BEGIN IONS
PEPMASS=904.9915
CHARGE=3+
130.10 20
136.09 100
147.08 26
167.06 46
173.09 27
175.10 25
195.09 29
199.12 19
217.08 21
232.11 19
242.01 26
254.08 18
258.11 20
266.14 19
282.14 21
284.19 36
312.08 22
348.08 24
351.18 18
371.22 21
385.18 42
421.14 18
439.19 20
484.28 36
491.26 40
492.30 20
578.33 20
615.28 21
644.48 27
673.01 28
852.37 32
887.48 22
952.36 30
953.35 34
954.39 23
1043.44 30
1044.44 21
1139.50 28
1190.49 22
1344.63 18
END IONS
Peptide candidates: no reliable match
Observed mass: 2711.953 Da

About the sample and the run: Sample from Mus musculus. Tandem mass spectra were obtained on Orbitrap Fusion Lumos. The fragment scans are low resolution (about ±0.5 m/z).